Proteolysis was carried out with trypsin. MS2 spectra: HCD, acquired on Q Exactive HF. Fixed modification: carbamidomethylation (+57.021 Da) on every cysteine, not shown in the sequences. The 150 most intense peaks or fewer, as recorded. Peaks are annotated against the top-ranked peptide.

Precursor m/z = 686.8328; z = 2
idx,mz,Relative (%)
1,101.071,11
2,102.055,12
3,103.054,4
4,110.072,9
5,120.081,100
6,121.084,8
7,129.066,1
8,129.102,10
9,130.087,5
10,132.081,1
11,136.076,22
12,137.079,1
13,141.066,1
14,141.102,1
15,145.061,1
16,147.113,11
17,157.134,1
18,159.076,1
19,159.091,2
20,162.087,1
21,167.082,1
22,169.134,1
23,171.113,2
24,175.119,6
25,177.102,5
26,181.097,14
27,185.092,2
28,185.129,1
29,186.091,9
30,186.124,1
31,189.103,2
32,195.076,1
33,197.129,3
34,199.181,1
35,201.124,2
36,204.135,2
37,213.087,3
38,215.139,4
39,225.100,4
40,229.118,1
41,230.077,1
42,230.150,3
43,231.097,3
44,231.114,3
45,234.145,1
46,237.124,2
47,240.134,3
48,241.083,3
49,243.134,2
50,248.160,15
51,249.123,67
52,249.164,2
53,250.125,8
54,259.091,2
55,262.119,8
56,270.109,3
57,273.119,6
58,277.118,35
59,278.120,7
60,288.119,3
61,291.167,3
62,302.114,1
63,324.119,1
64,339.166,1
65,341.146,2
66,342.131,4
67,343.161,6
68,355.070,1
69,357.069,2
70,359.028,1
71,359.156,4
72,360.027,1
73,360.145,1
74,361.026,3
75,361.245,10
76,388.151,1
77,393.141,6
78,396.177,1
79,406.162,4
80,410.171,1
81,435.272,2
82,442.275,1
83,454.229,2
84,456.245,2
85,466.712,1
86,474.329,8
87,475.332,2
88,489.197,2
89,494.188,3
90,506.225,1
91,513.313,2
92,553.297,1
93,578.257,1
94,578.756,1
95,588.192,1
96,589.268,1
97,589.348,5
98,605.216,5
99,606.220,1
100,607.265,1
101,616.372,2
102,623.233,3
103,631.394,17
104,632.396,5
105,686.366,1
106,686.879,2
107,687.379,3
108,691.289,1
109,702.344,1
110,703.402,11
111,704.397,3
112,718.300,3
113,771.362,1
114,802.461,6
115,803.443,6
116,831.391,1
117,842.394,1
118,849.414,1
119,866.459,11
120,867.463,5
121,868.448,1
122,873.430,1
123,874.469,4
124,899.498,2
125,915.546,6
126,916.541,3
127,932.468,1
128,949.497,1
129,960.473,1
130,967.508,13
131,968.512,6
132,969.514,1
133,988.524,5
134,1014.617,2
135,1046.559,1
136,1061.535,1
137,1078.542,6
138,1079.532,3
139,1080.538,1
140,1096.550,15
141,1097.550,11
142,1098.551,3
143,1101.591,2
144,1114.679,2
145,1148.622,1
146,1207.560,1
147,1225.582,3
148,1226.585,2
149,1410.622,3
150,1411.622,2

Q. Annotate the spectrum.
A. 147.113 y1 | 248.160 y2 | 361.245 y3 | 474.329 y4 | 589.348 y5 | 703.402 y6 | 866.459 y7 | 967.508 y8 | 1096.550 y9 | 1225.582 y10 | 277.118 b2 | 406.162 b3 | 129.102 y1-H2O | 130.087 y1-NH3 | 230.150 y2-H2O | 949.497 y8-H2O | 1078.542 y9-H2O | 1079.532 y9-NH3 | 388.151 b3-H2O | 489.197 b4-H2O | 249.123 a2 | 197.129 internal LT-H2O | 201.124 internal DL-CO | 213.087 internal ET-H2O | 215.139 internal LT | 229.118 internal DL | 230.077 internal ND | 231.097 internal ET | 241.083 internal EE-H2O | 259.091 internal EE | 343.161 internal NDL | 393.141 internal YND | 456.245 internal NDLL | 494.188 internal TYND | 506.225 internal YNDL | 102.055 immonium E | 120.081 immonium F | 136.076 immonium Y | 121.084 immonium F M+1 | 137.079 immonium Y M+1 | 249.164 y2 M+1 | 250.125 a2 M+1 | 278.120 b2 M+1 | 475.332 y4 M+1 | 867.463 y7 M+1 | 968.512 y8 M+1 | 969.514 y8 M+2 | 1080.538 y9-NH3 M+1 | 1097.550 y9 M+1 | 1098.551 y9 M+2 | 1226.585 y10 M+1

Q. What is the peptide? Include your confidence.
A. FEETYNDLLTK [90%]